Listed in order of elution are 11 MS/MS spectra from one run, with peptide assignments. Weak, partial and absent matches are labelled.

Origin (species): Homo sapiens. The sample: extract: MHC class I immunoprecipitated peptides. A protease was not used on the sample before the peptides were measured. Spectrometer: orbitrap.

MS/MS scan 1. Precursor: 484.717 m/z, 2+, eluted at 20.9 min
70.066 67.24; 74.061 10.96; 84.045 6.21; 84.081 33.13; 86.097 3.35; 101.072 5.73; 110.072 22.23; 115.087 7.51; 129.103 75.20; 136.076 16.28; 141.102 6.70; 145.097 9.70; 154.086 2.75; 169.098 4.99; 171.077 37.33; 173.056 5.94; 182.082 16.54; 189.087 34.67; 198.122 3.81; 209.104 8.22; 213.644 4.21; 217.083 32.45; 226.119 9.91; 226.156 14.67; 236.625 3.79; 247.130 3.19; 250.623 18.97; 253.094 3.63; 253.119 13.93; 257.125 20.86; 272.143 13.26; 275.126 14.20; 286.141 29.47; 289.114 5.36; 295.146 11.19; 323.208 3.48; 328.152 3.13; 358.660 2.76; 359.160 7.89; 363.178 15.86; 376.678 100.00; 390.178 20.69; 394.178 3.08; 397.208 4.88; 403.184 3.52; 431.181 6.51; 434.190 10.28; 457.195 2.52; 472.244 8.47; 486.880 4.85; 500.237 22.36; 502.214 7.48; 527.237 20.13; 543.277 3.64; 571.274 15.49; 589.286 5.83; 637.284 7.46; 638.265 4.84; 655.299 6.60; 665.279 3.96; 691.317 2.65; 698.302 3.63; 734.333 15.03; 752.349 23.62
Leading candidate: TDPQHHAY
Conf.: firm, 98%
Mods: none | Molecular formula: C42H57N13O14 | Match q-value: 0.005 | Order not fixed by the main ion series: none
Identified fragments: 182.082 -> y(1)+ | 253.119 -> y(2)+ | 390.178 -> y(3)+ | 527.237 -> y(4)+ | 655.299 -> y(5)+ | 328.152 -> y(5)++ | 752.349 -> y(6)+ | 376.678 -> y(6)++ | 434.190 -> y(7)++ | 217.083 -> b(2)+ | 358.660 -> b(6)++ | 394.178 -> b(7)++ | 638.265 -> y(5)-NH3+ | 698.302 -> b(6)-H2O+ | 74.061 -> a(1)+ | 189.087 -> a(2)+ | 286.141 -> a(3)+ | 198.122 -> internal-PQ-CO | 209.104 -> internal-HA | 226.119 -> internal-PQ | 247.130 -> internal-HH-CO | 275.126 -> internal-HH | 363.178 -> internal-PQH | 403.184 -> internal-QHH | 500.237 -> internal-PQHH | 571.274 -> internal-PQHHA | 70.066 -> immonium P | 84.045 -> immonium Q-NH3 | 101.072 -> immonium Q | 110.072 -> immonium H | 136.076 -> immonium Y

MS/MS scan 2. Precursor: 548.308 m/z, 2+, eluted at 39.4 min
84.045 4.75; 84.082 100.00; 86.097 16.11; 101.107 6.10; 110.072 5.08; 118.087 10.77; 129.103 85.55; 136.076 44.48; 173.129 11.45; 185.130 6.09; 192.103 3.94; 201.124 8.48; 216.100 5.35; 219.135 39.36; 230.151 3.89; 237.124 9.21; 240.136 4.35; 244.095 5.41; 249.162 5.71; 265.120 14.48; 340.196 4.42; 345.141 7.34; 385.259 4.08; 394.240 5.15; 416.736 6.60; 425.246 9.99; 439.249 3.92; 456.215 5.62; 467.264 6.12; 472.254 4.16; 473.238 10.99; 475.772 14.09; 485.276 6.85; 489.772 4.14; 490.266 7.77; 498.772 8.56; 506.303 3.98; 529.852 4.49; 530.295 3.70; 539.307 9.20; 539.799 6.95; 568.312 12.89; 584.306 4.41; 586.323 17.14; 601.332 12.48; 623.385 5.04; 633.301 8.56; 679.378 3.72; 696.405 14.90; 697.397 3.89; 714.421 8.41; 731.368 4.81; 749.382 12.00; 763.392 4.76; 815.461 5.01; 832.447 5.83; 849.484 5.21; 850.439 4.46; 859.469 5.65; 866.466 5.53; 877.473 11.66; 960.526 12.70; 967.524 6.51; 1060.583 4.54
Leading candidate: none found

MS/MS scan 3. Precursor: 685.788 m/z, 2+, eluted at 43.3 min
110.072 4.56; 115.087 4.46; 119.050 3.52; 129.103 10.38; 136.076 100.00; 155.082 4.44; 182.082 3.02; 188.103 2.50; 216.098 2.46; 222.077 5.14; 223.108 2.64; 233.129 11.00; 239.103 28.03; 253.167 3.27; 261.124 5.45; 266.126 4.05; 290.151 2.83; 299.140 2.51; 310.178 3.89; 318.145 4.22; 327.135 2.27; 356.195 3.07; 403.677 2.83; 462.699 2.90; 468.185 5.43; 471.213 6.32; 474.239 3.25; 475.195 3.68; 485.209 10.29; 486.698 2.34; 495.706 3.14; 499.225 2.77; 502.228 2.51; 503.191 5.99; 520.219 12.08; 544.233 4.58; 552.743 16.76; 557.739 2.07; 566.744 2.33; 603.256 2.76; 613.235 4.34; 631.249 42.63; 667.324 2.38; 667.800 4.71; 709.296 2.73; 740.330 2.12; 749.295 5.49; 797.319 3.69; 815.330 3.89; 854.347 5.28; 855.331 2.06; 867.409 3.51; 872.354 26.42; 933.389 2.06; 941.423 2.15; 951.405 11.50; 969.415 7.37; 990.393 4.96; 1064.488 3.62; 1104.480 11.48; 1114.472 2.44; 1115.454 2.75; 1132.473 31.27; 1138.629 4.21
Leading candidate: YSDHQPSGPYYG
Conf.: good, 90%
Mods: none | Molecular formula: C62H79N15O21 | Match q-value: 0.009 | Order not fixed by the main ion series: Y1-H4, P6-S7, Y11-G12
Identified fragments: 239.103 -> y(2)+ | 499.225 -> y(4)+ | 740.330 -> y(7)+ | 503.191 -> b(4)+ | 631.249 -> b(5)+ | 815.330 -> b(7)+ | 872.354 -> b(8)+ | 969.415 -> b(9)+ | 485.209 -> b(9)++ | 1132.473 -> b(10)+ | 566.744 -> b(10)++ | 613.235 -> b(5)-H2O+ | 797.319 -> b(7)-H2O+ | 854.347 -> b(8)-H2O+ | 855.331 -> b(8)-NH3+ | 951.405 -> b(9)-H2O+ | 1114.472 -> b(10)-H2O+ | 1115.454 -> b(10)-NH3+ | 557.739 -> b(10)-H2O++ | 223.108 -> a(2)+ | 475.195 -> a(4)+ | 603.256 -> a(5)+ | 1104.480 -> a(10)+ | 155.082 -> internal-GP | 233.129 -> internal-PY-CO | 261.124 -> internal-PY | 266.126 -> internal-HQ | 299.140 -> internal-YY-CO | 318.145 -> internal-GPY | 327.135 -> internal-YY | 468.185 -> internal-SDHQ | 110.072 -> immonium H | 136.076 -> immonium Y

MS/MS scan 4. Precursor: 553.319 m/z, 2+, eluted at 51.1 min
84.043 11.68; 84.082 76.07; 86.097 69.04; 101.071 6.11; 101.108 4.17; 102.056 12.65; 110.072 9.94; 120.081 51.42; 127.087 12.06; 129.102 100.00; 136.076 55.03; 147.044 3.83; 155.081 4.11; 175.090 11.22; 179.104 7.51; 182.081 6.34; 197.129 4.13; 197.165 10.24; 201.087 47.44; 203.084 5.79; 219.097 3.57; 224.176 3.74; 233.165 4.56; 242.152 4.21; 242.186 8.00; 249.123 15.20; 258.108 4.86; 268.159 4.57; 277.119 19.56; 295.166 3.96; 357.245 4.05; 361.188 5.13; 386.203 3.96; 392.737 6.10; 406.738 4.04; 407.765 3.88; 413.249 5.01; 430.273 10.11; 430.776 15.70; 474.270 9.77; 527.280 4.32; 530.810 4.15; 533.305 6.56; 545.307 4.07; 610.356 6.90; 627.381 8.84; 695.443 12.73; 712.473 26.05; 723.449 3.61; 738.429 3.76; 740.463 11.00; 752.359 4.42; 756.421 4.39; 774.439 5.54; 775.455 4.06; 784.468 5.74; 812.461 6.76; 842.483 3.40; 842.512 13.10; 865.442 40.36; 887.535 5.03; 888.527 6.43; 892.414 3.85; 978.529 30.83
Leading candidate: KLKEQIFEA
Conf.: fair, 70%
Identified fragments: 219.097 -> y(2)+ | 242.186 -> b(2)+ | 627.381 -> b(5)+ | 740.463 -> b(6)+ | 887.535 -> b(7)+ | 201.087 -> y(2)-H2O+ | 224.176 -> b(2)-H2O+ | 610.356 -> b(5)-NH3+ | 101.108 -> a(1)+ | 712.473 -> a(6)+ | 386.203 -> internal-KEQ | 84.043 -> immonium E-H2O | 84.082 -> immonium K-NH3 | 86.097 -> immonium L/I | 101.071 -> immonium Q | 102.056 -> immonium E | 120.081 -> immonium F

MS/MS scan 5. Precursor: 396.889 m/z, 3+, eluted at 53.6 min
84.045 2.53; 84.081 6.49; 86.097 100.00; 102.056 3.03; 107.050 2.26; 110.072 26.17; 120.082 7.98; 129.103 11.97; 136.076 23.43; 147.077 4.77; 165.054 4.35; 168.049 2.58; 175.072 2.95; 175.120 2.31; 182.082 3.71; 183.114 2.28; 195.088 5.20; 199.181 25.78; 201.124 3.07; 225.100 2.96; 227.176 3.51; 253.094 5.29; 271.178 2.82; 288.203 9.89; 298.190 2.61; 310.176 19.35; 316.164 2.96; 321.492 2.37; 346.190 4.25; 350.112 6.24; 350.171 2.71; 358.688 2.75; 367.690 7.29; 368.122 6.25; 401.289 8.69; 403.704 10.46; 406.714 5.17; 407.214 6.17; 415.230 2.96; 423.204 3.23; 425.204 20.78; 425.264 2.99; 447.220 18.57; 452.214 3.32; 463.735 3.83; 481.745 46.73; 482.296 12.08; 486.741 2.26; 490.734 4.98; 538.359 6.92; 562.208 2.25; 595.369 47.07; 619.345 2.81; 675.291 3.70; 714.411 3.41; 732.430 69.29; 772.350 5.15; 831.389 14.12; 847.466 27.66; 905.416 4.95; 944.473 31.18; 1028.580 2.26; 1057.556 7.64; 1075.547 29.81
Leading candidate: LLDDHGHIRI
Conf.: fair, 80%
Not ruled out: ILLDDHGHIR, speculative, 10%
The evidence is split between these peptides.
Identified fragments, taking the likeliest candidate: 288.203 -> y(2)+ | 401.289 -> y(3)+ | 595.369 -> y(5)+ | 298.190 -> y(5)++ | 732.430 -> y(6)+ | 481.745 -> y(8)++ | 227.176 -> b(2)+ | 1057.556 -> b(9)+ | 271.178 -> y(2)-NH3+ | 415.230 -> y(7)-H2O++ | 944.473 -> y(8)-H2O+ | 199.181 -> a(2)+ | 195.088 -> internal-HG | 225.100 -> internal-DH-CO | 253.094 -> internal-DH | 368.122 -> internal-DDH | 86.097 -> immonium L/I | 110.072 -> immonium H

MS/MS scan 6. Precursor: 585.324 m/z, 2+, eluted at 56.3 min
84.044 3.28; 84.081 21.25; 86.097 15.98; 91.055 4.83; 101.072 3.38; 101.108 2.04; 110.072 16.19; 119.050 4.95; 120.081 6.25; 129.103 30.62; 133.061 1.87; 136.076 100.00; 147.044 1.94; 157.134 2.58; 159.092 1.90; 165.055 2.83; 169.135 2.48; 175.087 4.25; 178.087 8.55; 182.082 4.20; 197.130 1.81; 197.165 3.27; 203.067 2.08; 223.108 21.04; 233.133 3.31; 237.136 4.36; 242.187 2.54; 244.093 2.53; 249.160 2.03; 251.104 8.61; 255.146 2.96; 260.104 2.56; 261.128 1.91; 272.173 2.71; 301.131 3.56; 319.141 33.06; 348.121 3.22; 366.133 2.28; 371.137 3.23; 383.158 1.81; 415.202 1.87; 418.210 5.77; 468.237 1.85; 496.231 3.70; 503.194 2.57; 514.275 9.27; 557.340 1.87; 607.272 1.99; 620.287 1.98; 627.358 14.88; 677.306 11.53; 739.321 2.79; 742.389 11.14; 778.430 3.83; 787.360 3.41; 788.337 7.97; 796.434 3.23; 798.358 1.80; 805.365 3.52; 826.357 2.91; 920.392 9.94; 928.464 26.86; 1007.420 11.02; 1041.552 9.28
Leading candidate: KLWDIGGQPR
Conf.: tentative, 45%
Not ruled out: KIWDIGGQPR, tentative, 45%
Mass alone cannot separate the I and L versions.
Identified fragments, taking the likeliest candidate: 272.173 -> y(2)+ | 514.275 -> y(5)+ | 627.358 -> y(6)+ | 742.389 -> y(7)+ | 928.464 -> y(8)+ | 1041.552 -> y(9)+ | 242.187 -> b(2)+ | 255.146 -> y(2)-NH3+ | 101.108 -> a(1)+ | 84.044 -> immonium Q-NH3 | 84.081 -> immonium K-NH3 | 86.097 -> immonium L/I | 101.072 -> immonium Q | 159.092 -> immonium W

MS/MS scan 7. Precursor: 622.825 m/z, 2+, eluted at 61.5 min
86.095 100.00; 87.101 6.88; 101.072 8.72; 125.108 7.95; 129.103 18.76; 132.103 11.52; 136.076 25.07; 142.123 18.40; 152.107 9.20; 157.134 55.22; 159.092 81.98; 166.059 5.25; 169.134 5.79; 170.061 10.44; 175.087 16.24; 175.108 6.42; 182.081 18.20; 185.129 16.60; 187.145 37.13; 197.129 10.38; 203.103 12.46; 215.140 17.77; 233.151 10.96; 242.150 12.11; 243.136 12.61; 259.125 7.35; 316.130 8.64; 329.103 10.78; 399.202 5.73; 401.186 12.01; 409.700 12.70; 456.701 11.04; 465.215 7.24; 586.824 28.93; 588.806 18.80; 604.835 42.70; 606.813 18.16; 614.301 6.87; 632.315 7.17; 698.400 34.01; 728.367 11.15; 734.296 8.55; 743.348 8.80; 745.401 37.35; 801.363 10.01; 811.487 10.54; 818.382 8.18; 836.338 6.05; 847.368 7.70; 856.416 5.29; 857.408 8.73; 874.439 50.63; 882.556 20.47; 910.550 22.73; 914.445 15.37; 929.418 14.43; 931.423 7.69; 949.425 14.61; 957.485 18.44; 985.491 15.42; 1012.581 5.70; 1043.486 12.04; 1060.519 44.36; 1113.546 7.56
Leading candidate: ALWEGRSNAQI
Conf.: firm, 98%
Mods: none | Molecular formula: C54H85N17O17 | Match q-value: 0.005 | Order not fixed by the main ion series: A1-L2, G5-N8
Identified fragments: 132.103 -> y(1)+ | 745.401 -> y(7)+ | 874.439 -> y(8)+ | 1060.519 -> y(9)+ | 185.129 -> b(2)+ | 914.445 -> b(8)+ | 985.491 -> b(9)+ | 1113.546 -> b(10)+ | 242.150 -> y(2)-H2O+ | 243.136 -> y(2)-NH3+ | 728.367 -> y(7)-NH3+ | 857.408 -> y(8)-NH3+ | 1043.486 -> y(9)-NH3+ | 157.134 -> a(2)+ | 316.130 -> internal-WE | 86.095 -> immonium L/I | 101.072 -> immonium Q | 159.092 -> immonium W

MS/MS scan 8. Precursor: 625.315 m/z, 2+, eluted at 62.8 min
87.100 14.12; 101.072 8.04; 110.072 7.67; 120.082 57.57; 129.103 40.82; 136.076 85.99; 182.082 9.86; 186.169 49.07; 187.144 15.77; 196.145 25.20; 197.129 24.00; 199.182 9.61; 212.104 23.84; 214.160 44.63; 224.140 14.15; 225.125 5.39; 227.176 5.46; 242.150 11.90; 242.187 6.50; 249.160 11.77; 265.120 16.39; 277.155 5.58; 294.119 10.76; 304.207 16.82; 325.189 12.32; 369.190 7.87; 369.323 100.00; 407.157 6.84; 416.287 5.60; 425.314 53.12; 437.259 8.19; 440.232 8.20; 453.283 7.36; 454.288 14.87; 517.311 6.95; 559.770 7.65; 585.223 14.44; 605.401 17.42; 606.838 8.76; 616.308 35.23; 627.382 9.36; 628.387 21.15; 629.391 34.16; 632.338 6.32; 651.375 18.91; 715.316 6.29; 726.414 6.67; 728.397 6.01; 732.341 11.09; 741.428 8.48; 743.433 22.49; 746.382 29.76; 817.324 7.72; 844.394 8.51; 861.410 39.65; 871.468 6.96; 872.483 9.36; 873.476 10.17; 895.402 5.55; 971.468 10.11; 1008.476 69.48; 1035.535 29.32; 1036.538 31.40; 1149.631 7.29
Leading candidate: QLFDNDRTQL
Conf.: firm, 99%
Mods: none | Molecular formula: C53H84N16O19 | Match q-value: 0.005 | Order not fixed by the main ion series: Q1-L2, R7-Q9
Identified fragments: 517.311 -> y(4)+ | 632.338 -> y(5)+ | 746.382 -> y(6)+ | 861.410 -> y(7)+ | 1008.476 -> y(8)+ | 242.150 -> b(2)+ | 559.770 -> b(9)++ | 224.140 -> b(2)-H2O+ | 225.125 -> b(2)-NH3+ | 101.072 -> a(1)+ | 616.308 -> p-H2O++ | 120.082 -> immonium F

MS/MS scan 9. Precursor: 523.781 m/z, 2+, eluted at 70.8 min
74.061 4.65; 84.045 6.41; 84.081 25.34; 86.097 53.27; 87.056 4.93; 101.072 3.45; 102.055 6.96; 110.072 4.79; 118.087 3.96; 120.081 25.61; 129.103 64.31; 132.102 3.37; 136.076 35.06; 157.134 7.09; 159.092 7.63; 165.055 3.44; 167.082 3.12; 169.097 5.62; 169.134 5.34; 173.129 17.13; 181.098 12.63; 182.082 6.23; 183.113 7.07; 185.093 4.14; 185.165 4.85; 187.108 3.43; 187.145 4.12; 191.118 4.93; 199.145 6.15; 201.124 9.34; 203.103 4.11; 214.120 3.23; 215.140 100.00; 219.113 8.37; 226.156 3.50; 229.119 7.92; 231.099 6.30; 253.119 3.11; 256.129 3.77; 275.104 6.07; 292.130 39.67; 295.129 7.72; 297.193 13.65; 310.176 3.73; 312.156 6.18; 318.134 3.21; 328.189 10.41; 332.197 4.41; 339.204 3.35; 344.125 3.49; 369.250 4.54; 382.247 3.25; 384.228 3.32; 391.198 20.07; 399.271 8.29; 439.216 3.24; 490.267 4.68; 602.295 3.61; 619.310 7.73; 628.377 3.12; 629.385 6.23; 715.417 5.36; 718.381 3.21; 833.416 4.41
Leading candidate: YQVVEVNPV
Conf.: firm, 98%
Mods: none | Molecular formula: C48H75N11O15 | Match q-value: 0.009 | Order not fixed by the main ion series: Y1-Q2
Identified fragments: 118.087 -> y(1)+ | 215.140 -> y(2)+ | 292.130 -> b(2)+ | 391.198 -> b(3)+ | 490.267 -> b(4)+ | 619.310 -> b(5)+ | 718.381 -> b(6)+ | 312.156 -> y(3)-NH3+ | 275.104 -> b(2)-NH3+ | 310.176 -> internal-VVE-H2O | 328.189 -> internal-VVE | 84.045 -> immonium E-H2O | 87.056 -> immonium N | 101.072 -> immonium Q | 102.055 -> immonium E | 136.076 -> immonium Y

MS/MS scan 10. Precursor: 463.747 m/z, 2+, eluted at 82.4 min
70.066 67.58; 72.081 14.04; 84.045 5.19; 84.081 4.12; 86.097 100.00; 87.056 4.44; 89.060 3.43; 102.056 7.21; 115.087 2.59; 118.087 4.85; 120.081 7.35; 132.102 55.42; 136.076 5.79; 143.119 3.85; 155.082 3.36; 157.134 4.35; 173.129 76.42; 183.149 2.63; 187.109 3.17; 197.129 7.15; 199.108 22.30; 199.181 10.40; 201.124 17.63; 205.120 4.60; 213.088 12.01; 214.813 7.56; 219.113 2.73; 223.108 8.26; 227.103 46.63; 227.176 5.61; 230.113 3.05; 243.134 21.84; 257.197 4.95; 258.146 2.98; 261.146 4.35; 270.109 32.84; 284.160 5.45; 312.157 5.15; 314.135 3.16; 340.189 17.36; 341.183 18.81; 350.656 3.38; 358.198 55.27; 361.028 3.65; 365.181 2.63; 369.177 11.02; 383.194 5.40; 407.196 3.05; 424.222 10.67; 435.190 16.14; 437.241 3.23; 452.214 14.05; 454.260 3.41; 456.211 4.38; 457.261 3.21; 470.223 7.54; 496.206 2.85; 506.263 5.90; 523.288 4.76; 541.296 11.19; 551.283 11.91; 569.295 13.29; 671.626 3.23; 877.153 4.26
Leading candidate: SLGPDVPEL
Conf.: good, 95%
Mods: none | Molecular formula: C41H67N9O15 | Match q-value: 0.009 | Order not fixed by the main ion series: S1-L2, P4-D5
Identified fragments: 132.102 -> y(1)+ | 261.146 -> y(2)+ | 358.198 -> y(3)+ | 457.261 -> y(4)+ | 201.124 -> b(2)+ | 258.146 -> b(3)+ | 470.223 -> b(5)+ | 569.295 -> b(6)+ | 243.134 -> y(2)-H2O+ | 340.189 -> y(3)-H2O+ | 452.214 -> b(5)-H2O+ | 551.283 -> b(6)-H2O+ | 173.129 -> a(2)+ | 541.296 -> a(6)+ | 155.082 -> internal-GP | 197.129 -> internal-VP | 199.108 -> internal-PE-CO | 213.088 -> internal-PD | 227.103 -> internal-PE | 270.109 -> internal-GPD | 312.157 -> internal-PDV | 369.177 -> internal-GPDV | 383.194 -> internal-LGPD | 70.066 -> immonium P | 72.081 -> immonium V | 84.045 -> immonium E-H2O | 86.097 -> immonium L/I | 102.056 -> immonium E

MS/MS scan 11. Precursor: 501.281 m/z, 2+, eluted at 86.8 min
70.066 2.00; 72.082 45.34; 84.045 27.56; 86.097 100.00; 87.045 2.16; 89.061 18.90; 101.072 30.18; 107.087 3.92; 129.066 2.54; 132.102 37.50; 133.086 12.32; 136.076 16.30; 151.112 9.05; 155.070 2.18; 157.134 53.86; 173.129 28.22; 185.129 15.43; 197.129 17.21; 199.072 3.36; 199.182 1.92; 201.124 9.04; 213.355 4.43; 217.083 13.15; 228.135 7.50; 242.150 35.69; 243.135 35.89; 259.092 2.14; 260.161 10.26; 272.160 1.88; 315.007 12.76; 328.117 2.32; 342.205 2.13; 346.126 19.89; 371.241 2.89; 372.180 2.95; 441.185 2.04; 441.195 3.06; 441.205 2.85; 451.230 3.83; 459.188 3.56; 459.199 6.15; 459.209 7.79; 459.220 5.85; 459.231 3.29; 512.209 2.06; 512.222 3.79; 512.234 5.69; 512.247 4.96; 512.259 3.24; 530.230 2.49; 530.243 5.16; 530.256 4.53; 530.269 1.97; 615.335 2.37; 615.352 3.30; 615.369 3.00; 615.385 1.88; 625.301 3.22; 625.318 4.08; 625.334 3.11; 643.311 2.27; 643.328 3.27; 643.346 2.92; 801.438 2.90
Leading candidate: ALSEELVQL
Conf.: good, 95%
Mods: none | Molecular formula: C44H76N10O16 | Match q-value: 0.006 | Order not fixed by the main ion series: A1-L2
Identified fragments: 132.102 -> y(1)+ | 260.161 -> y(2)+ | 185.129 -> b(2)+ | 272.160 -> b(3)+ | 530.243 -> b(5)+ | 643.328 -> b(6)+ | 242.150 -> y(2)-H2O+ | 243.135 -> y(2)-NH3+ | 342.205 -> y(3)-NH3+ | 512.234 -> b(5)-H2O+ | 625.318 -> b(6)-H2O+ | 157.134 -> a(2)+ | 615.335 -> a(6)+ | 173.129 -> internal-LS-CO | 199.072 -> internal-SE-H2O | 201.124 -> internal-LS | 217.083 -> internal-SE | 228.135 -> internal-VQ | 259.092 -> internal-EE | 328.117 -> internal-SEE-H2O | 346.126 -> internal-SEE | 372.180 -> internal-EEL | 459.209 -> internal-LSEE | 72.082 -> immonium V | 84.045 -> immonium E-H2O | 86.097 -> immonium L/I | 101.072 -> immonium Q